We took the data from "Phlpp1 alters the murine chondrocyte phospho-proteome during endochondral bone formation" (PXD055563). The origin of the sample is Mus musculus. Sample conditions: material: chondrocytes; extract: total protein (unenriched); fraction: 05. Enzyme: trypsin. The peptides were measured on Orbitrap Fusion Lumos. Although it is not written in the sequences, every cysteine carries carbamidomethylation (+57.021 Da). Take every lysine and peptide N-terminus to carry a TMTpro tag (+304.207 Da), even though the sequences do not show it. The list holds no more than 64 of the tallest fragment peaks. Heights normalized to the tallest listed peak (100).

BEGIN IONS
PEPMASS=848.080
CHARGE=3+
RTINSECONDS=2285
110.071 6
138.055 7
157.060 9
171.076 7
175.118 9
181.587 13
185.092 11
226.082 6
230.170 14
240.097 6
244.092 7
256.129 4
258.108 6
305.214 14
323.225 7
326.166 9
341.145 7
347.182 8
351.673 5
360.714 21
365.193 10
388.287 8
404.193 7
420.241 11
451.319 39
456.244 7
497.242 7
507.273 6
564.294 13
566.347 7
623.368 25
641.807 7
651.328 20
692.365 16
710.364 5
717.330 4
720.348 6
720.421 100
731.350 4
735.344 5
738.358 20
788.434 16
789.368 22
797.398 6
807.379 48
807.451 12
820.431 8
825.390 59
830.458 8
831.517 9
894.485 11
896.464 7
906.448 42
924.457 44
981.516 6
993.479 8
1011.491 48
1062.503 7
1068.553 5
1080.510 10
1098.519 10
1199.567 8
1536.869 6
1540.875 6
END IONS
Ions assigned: [(451.319, "y(1) +K"), (566.347, "y(2) +D"), (623.368, "y(3) +G"), (720.421, "y(4) +P"), (360.714, "y(4)^2"), (807.451, "y(5) +S"), (894.485, "y(6) +S"), (981.516, "y(7) +S"), (1068.553, "y(8) +S"), (420.241, "b(1) +D"), (507.273, "b(2) +S"), (564.294, "b(3) +G"), (651.328, "b(4) +S"), (738.358, "b(5) +S"), (825.390, "b(6) +S"), (924.457, "b(7) +V"), (1011.491, "b(8) +S"), (1098.519, "b(9) +S"), (1199.567, "b(10) +T"), (720.348, "b(5)-18"), (807.379, "b(6)-18"), (906.448, "b(7)-18"), (993.479, "b(8)-18"), (1080.510, "b(9)-18"), (710.364, "a(5)"), (797.398, "a(6)"), (896.464, "a(7)"), (185.092, "int. SP"), (305.214, "intact tag")]
Best match: DSGSSSVSSTTSSSSSSPGDK, high
Modifications: only the fixed ones; Monoisotopic mass: 2541.2175 Da; Share of listed intensity explained: 68%; Backbone bonds with an ion: 18 of 20; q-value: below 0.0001; Source protein: Zinc finger protein 703 (Znf703, P0CL69); Location: 175-195; Species: Mus musculus; Precursor neutral mass: 2541.218 Da; Residues the ladder does not order: T11-S13